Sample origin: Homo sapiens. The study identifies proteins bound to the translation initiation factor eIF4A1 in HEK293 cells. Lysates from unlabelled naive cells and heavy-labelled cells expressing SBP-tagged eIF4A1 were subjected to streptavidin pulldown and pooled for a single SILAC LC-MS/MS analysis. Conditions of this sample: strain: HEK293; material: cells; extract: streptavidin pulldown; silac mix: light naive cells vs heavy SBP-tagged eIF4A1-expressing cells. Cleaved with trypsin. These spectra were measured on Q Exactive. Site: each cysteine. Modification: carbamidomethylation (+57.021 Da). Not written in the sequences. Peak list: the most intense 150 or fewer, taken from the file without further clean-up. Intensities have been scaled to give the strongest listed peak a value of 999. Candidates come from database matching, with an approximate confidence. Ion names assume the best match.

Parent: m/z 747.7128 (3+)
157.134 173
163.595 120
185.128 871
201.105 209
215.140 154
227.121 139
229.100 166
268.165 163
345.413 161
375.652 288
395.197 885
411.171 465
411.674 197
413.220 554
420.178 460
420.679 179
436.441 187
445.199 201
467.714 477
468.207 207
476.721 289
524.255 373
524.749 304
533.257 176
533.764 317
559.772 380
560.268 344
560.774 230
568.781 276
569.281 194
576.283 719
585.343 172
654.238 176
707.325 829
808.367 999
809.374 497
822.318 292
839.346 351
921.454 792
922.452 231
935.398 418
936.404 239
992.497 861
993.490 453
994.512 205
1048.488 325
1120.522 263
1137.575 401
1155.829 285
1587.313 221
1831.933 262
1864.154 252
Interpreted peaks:
m/z 185.128: y(1)
m/z 413.220: y(3)
m/z 576.283: y(4)
m/z 707.325: y(5)
m/z 808.367: y(6)
m/z 921.454: y(7)
m/z 992.497: y(8)
m/z 839.346: b(7)
m/z 420.178: b(7)++
m/z 476.721: b(8)++
m/z 533.257: b(9)++
m/z 568.781: b(10)++
m/z 375.652: b(6)-H2O++
m/z 822.318: b(7)-NH3
m/z 411.171: b(7)-H2O++
m/z 935.398: b(8)-NH3
m/z 467.714: b(8)-H2O++
m/z 468.207: b(8)-NH3++
m/z 1048.488: b(9)-NH3
m/z 524.255: b(9)-H2O++
m/z 524.749: b(9)-NH3++
m/z 559.772: b(10)-H2O++
m/z 201.105: int(PM-CO)
m/z 215.140: int(LT)
m/z 229.100: int(PM)
m/z 411.674: b(7)-H2O++ isotope
m/z 420.679: b(7)++ isotope
m/z 569.281: b(10)++ isotope
m/z 809.374: y(6) isotope
m/z 922.452: y(7) isotope
m/z 936.404: b(8)-NH3 isotope
Suggested sequence: QNEQMHALLAIALTMYPMR(+10)
Reliability: secure
Other candidates: n/a
Mods: a heavy SILAC label on R19; Elemental formula: C91[13C]6H159N23[15N]4O27S3; Calculated mass: 2240.1144 Da; Precursor mass error: +1.0 ppm; Intensity explained: 69%; Cleavages seen: 11 of 18; From protein: Eukaryotic translation initiation factor 3 subunit L (EIF3L, Q9Y262); Position in protein: 363-381; Organism: Homo sapiens; Order not fixed by the main ion series: Q1-A7, P17-M18